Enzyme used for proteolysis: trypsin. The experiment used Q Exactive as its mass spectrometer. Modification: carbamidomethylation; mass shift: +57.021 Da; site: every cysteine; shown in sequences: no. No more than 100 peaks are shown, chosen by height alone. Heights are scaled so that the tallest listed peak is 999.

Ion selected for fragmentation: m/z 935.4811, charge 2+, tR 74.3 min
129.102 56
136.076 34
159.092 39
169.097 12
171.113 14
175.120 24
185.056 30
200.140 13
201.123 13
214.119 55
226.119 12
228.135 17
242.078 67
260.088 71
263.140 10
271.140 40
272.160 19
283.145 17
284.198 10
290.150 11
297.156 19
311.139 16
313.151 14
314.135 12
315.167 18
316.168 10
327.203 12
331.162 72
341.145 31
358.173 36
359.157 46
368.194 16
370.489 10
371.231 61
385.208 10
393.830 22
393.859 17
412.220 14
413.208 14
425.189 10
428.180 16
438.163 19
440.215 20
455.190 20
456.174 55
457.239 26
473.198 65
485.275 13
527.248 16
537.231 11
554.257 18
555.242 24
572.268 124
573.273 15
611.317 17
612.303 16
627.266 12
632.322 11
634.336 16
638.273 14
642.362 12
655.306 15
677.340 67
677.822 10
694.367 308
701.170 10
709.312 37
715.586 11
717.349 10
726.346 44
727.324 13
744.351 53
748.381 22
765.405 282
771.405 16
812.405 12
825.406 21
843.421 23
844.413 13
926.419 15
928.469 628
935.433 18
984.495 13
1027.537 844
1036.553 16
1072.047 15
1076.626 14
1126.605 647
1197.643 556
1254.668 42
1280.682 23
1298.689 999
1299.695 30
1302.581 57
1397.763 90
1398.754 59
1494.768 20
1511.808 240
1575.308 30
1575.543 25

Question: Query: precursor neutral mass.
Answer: Mass (neutral) 1868.948 Da, computed as (m/z − 1.00728) × 2.

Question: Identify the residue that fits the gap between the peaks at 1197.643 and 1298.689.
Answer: The interval measures 101.046 and matches threonine (T), residue mass 101.048.

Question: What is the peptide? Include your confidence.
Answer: DSGVNVTAVVYAPAFGFR (prob. 0.99)

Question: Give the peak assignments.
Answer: Y immonium = 136.08; internal AP = 169.10; internal AV = 171.11; y1 = 175.12; b2-H2O = 185.06; internal VT = 201.12; internal VN = 214.12; b3-H2O = 242.08; b3 = 260.09; internal VY = 263.14; internal GVN = 271.14; internal VTA = 272.16; internal NVT-H2O = 297.16; internal NVT = 315.17; internal PAF = 316.17; a4 = 331.16; b4-H2O = 341.15; internal SGVN = 358.17; b4 = 359.16; internal VTAV = 371.23; b5-H2O = 455.19; b5-NH3 = 456.17; b5 = 473.20; b6-H2O = 554.26; b6-NH3 = 555.24; b6 = 572.27; b6 M+1 = 573.27; b7-H2O = 655.31; y6-NH3 = 677.34; y6 = 694.37; b8-H2O = 726.35; b8-NH3 = 727.32; b8 = 744.35; y7-NH3 = 748.38; y7 = 765.41; b9-H2O = 825.41; b9 = 843.42; y8 = 928.47; y9 = 1027.54; y10 = 1126.61; y11 = 1197.64; y12-H2O = 1280.68; y12 = 1298.69; y12 M+1 = 1299.70; y13 = 1397.76; y14-NH3 = 1494.77; y14 = 1511.81